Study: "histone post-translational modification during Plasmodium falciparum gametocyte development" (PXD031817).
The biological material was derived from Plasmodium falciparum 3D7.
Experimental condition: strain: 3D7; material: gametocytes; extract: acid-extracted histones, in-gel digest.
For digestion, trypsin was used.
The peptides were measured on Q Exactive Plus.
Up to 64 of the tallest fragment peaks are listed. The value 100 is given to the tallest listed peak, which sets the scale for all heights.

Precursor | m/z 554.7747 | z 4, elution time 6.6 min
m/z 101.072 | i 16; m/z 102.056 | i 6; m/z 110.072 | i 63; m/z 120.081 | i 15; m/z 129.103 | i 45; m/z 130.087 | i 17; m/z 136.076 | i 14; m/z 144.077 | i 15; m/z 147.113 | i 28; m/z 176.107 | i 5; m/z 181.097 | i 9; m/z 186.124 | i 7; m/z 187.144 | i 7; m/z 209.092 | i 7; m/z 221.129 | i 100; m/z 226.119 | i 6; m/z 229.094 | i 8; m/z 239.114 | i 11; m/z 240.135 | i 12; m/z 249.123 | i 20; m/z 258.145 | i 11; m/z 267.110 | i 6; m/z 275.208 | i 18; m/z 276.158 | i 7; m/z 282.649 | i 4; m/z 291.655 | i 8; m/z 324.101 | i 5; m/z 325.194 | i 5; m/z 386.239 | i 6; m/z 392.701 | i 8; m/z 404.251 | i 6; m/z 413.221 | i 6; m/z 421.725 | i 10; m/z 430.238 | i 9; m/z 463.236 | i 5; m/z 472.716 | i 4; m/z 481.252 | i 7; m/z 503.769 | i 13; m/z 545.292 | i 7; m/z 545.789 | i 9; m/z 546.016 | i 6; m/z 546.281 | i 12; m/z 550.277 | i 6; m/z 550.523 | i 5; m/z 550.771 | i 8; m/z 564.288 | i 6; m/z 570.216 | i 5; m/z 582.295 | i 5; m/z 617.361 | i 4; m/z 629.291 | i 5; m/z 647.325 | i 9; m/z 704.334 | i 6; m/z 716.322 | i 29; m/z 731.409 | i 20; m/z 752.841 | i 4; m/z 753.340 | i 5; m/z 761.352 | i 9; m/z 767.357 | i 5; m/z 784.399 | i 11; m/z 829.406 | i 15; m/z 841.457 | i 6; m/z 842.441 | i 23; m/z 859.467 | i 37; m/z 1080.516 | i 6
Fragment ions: {"147.11": "y1", "276.16": "y2", "413.22": "y3", "629.29": "y5", "716.32": "y6", "829.41": "y7", "1080.52": "y9", "647.33": "y11 2+", "704.33": "y12 2+", "761.35": "y13 2+", "481.25": "b4", "582.30": "b5", "291.66": "b5 2+", "463.24": "b12 3+", "129.10": "y1-H2O", "130.09": "y1-NH3", "258.15": "y2-H2O", "752.84": "y13-NH3 2+", "226.12": "b2-NH3", "564.29": "b5-H2O", "282.65": "b5-H2O 2+", "550.28": "p-H2O 4+", "550.52": "p-NH3 4+", "102.06": "immonium E", "110.07": "immonium H", "550.77": "p-NH3 4+ iso1", "753.34": "y13-NH3 2+ iso1"}
ID: NKTHTINNNVNHLSSEHEK, probability 0.99
Mods: none | Chemical formula: C91H146N32O33 | Precursor error: -1.5 ppm | Intensity explained: 41% | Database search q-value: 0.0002 | Protein: Uncharacterized protein (PF3D7_1404200, Q8IM52) | Protein's organism: Plasmodium falciparum | Observed mass: 2215.070 Da